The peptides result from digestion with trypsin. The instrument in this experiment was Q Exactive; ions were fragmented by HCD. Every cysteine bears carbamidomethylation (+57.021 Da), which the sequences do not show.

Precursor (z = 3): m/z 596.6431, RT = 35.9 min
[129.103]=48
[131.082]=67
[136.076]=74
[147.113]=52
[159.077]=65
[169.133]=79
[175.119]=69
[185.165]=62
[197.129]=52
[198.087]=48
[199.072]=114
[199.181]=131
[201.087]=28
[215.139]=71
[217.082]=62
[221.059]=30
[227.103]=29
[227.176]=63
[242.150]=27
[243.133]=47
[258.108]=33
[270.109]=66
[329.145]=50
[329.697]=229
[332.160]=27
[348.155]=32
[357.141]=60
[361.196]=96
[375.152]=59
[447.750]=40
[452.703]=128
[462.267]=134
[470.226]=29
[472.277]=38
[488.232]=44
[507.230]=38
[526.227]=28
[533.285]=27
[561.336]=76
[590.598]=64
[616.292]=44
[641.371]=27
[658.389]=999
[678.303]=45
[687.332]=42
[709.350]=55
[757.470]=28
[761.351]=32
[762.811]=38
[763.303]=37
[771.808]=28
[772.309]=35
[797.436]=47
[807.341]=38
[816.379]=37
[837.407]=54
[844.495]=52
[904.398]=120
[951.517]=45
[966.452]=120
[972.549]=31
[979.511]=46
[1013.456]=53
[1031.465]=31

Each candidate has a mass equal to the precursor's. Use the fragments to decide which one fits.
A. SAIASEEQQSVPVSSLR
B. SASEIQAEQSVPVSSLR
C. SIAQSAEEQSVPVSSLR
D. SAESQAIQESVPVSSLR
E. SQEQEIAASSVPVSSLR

Answer: B (SASEIQAEQSVPVSSLR).

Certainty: near certain, 99%
Assignments:
y6: 658.389
y6^2+: 329.697
y4: 462.267
int(SE-H2O): 199.072
int(VP-CO): 169.133
y5: 561.336
int(EI-CO): 215.139
y1: 175.119
a2: 131.082
b2: 159.077
int(SE): 217.082
b4-H2O: 357.141
b4: 375.152
b10-H2O: 1013.456
y8: 844.495
int(VP): 197.129
int(QAE): 329.145
int(EI): 243.133
b5: 488.232
b6: 616.292
b7: 687.332
b8: 816.379
int(EQ): 258.108
y9: 972.549
b10: 1031.465
b5-H2O: 470.226
int(AE): 201.087
int(IQ): 242.150